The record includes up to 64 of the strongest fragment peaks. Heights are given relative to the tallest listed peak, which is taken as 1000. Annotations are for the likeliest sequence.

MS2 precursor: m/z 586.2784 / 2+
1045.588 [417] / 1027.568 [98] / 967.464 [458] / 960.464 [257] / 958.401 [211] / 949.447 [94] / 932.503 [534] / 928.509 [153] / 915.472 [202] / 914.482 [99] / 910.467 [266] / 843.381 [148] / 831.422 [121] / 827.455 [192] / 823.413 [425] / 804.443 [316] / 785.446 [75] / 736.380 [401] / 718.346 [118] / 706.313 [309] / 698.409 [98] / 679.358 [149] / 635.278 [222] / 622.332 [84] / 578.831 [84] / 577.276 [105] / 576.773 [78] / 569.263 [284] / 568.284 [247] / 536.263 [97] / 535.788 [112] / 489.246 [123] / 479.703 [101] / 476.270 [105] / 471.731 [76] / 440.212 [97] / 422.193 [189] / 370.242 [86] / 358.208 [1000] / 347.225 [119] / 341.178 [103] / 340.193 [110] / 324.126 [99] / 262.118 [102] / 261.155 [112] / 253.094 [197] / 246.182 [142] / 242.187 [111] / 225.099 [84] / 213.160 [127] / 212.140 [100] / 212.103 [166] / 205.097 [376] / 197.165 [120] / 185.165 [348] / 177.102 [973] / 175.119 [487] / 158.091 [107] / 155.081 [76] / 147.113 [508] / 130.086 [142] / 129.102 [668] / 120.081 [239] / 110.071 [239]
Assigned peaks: 147.113: y1; 622.332: y6; 679.358: y7; 736.380: y8; 823.413: y9; 967.464: y11; 205.097: b2; 262.118: b3; 129.102: y1-H2O; 130.086: y1-NH3; 242.187: y2-H2O; 949.447: y11-H2O; 177.102: a2; 577.276: precursor-H2O^2; 120.081: imm(F)
Interpretation: GFGSSGGSSSTIK
Posterior probability: 0.99
Other candidates: none
Chemical formula: C48H78N14O20; Monoisotopic mass: 1170.5517 Da; Precursor mass error: -8.0 ppm; Precursor neutral mass: 1170.542 Da; Termini: one end was not made by the enzyme

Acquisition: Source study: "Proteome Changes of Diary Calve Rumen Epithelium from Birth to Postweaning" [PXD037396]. Taxonomy: Bos taurus. Experimental condition: strain: Holstein; material: rumen epithelium. Protein cleavage by trypsin. Peptides were fragmented with HCD and the spectra were recorded on Q Exactive HF.